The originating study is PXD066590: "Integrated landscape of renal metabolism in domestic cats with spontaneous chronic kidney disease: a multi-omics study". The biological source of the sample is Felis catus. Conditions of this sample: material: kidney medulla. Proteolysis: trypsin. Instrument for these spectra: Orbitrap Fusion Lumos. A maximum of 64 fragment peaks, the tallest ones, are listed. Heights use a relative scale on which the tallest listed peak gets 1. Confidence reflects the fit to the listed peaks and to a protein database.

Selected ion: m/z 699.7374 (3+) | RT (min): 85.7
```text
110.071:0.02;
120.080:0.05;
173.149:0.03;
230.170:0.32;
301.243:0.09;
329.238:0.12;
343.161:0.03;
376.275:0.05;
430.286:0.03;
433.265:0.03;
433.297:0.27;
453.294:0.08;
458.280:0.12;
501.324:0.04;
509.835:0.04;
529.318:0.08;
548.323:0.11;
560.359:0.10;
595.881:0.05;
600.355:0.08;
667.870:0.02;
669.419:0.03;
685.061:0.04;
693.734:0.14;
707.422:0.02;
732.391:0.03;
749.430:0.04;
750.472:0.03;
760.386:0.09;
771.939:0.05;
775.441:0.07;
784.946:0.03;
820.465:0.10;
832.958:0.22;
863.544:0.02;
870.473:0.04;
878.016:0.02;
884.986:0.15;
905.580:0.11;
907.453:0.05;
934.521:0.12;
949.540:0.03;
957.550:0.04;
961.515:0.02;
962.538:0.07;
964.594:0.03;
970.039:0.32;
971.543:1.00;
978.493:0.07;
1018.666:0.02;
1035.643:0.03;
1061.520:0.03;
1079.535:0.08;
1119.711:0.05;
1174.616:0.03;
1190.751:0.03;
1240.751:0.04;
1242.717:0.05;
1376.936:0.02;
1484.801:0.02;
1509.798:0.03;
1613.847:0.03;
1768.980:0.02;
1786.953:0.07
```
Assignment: [+229.1629]-VEAAC[+57.0215]FATIK[+229.1629]DGK[+229.1629] 0.99
PTMs: a TMT 6/10/11-plex tag on the N-terminus, carbamidomethylation on C5, a TMT 6/10/11-plex tag on K10 and a TMT 6/10/11-plex tag on K13
Calculated mass: 2096.1908 Da
Mass error: -0.2 ppm
Bond coverage: 12 of 12
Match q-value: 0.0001
Protein match: Isocitrate dehydrogenase [NAD] subunit, mitochondrial (IDH3A, A0ABI7Z6N7)
Protein positions: 327-339
Measured neutral mass: 2096.190 Da
Fragment annotation: 120.080 Imm-F, 230.170 intact tag, 301.243 a1, 329.238 b1, 376.275 y1, 430.286 a2, 433.297 y2, 453.294 y4++, 458.280 b2, 501.324 a3, 509.835 y5++, 529.318 b3, 548.323 y3, 560.359 y6++, 595.881 y7++, 600.355 b4, 669.419 y8++, 693.734 p-H2O+++, 732.391 a5, 749.430 y9++, 760.386 b5, 775.441 b10++, 784.946 y10++, 820.465 y11++, 832.958 b11++, 884.986 y12++, 905.580 y4, 907.453 b6, 978.493 b7, 1018.666 y5, 1061.520 b8-H2O, 1079.535 b8, 1119.711 y6, 1174.616 b9-H2O, 1190.751 y7, 1768.980 y12